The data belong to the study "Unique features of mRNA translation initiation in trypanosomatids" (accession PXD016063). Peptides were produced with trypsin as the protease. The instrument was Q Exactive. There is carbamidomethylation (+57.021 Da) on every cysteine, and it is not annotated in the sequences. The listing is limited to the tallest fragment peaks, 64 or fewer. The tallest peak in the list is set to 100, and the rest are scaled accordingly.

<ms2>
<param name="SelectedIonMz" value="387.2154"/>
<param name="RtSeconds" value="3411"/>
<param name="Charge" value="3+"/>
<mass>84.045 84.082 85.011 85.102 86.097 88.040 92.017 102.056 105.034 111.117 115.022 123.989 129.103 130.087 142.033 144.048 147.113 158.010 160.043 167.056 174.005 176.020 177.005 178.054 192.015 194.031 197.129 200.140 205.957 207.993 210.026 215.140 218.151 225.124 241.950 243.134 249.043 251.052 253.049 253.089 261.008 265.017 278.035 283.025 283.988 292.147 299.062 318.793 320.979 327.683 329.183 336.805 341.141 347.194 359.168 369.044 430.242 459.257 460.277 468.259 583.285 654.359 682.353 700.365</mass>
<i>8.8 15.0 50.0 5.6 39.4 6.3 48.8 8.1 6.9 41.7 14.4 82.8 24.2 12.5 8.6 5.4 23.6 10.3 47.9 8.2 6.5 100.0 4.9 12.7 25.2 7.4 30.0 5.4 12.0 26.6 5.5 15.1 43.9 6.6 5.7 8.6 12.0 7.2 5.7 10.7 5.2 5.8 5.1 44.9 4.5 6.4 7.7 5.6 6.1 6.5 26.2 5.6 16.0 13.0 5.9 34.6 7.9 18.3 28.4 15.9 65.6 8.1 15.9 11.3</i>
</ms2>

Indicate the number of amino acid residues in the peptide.
10 amino acid residues.

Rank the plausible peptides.
ELSRDVLEAK, 99%

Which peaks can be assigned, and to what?
b5-H2O 583.29
y2 218.15
L/I immonium 86.10
y4 460.28
y3-H2O 329.18
y1-H2O 129.10
y1 147.11
y8^2 459.26
b6-H2O 682.35
b4-H2O 468.26
a2 215.14
K-NH3 immonium 84.08
y3 347.19
y1-NH3 130.09
b6 700.37
E-H2O immonium 84.05
b2 243.13
a1 102.06
b2-H2O 225.12
b5-H2O^2 292.15
D immonium 88.04
internal SRD 359.17
y2-H2O 200.14